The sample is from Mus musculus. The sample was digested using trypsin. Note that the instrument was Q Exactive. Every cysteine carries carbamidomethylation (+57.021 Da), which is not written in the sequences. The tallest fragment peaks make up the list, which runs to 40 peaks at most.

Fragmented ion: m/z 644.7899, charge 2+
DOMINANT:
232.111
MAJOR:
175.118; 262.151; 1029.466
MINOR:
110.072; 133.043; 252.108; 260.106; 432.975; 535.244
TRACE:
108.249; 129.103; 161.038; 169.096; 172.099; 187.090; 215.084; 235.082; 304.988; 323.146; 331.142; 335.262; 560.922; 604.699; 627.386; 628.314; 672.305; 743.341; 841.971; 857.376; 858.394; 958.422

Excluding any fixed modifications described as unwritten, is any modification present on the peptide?
Modifications to report: none.

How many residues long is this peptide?
The peptide has 12 residues.

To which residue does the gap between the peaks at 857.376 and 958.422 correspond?
Between the peaks lies a gap of 101.046, matching threonine (T), for which the residue mass is 101.048.

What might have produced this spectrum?
CVATNAHGTDSR
Match probability: 0.99

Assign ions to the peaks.
H immonium (110.072), a1+ (133.043), y1+ (175.118), a2+ (232.111), b2+ (260.106), y2+ (262.151), internal-NAH (323.146), b3+ (331.142), y5+ (535.244), y6+ (672.305), y7+ (743.341), y8+ (857.376), y9+ (958.422), y10+ (1029.466)

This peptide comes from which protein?
Intercellular adhesion molecule 5 (Icam5, Q60625), residues 724 to 735.

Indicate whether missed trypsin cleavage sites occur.
No.